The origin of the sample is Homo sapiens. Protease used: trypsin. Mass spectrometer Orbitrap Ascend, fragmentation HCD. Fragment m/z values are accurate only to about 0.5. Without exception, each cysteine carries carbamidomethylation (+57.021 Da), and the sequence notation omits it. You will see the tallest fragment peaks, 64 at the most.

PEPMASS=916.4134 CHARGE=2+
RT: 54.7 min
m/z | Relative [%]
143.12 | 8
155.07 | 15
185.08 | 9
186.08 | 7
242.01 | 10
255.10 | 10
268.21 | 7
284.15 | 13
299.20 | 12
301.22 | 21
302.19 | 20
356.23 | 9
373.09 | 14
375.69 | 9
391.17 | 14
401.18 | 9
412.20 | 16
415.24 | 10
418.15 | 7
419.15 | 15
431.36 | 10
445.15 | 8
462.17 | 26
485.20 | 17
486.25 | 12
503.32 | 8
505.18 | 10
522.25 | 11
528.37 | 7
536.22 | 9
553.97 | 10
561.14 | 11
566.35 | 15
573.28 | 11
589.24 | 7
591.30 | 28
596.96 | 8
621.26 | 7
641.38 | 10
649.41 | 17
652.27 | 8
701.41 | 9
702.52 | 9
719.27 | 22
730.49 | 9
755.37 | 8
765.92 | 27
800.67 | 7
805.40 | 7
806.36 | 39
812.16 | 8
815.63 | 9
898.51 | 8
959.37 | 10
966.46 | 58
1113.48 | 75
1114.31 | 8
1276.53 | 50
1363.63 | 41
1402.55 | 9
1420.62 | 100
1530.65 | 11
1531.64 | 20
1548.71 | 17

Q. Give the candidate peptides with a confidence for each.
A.
* LGIQGSYFCSQECFK(+8.01) (99%)

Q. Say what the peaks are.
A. 155.07 -> y1, 462.17 -> y3, 591.30 -> y4, 806.36 -> y6, 966.46 -> y7, 1113.48 -> y8, 1276.53 -> y9, 1363.63 -> y10, 1420.62 -> y11, 1548.71 -> y12, 284.15 -> b3, 412.20 -> b4, 1530.65 -> b13, 445.15 -> y3-NH3, 573.28 -> y4-H2O, 1402.55 -> y11-H2O, 1531.64 -> y12-NH3, 143.12 -> a2, 528.37 -> a6, 701.41 -> b7-H2O or y5-H2O, 719.27 -> y5 or b7, 1114.31 -> y8 isotope

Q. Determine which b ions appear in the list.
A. b3, b4 and b13.

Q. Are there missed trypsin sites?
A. Zero.